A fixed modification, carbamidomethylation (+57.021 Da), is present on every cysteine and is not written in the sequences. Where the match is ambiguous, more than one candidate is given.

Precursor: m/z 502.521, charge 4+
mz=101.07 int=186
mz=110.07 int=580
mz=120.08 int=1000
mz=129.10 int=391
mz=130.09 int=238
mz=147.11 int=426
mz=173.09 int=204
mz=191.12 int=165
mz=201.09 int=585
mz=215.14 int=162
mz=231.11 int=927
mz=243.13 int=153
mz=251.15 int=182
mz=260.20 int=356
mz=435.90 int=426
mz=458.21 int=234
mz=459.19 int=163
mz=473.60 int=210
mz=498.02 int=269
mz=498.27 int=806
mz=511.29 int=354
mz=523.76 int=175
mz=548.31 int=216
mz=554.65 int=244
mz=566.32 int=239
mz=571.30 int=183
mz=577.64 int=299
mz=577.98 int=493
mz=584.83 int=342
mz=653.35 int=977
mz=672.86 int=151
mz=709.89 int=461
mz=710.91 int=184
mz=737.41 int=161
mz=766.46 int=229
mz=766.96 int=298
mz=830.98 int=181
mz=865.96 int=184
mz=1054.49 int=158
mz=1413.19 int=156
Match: QFAEILHFTLRFDELK (strong, 90%)
Chemical formula: C95H143N23O25
Matched intensity: 69%
Backbone bonds with an ion: 7 of 15
From protein: CYFIP-related Rac1 interactor B (CYRIB, Q9NUQ9)
Neutral mass: 2006.055 Da
Order not shown by the fragments: Q1-F2, A3-I5, T9-E14
Peaks accounted for:
  101.07 a1
  110.07 H immonium
  120.08 F immonium
  129.10 y1-H2O
  130.09 y1-NH3
  147.11 y1
  173.09 int AE-CO
  201.09 int AE
  215.14 int TL
  243.13 int EI
  251.15 int LH
  260.20 y2
  435.90 y10+++
  458.21 b4-H2O
  459.19 b4-NH3
  473.60 y11+++
  498.02 prec-H2O++++
  498.27 prec-NH3++++
  511.29 y8++
  577.98 y14+++
  584.83 y9++
  653.35 y10++
  709.89 y11++

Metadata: The specimen is from Homo sapiens. The proteins underwent trypsin digestion. The experiment used HCD for fragmentation.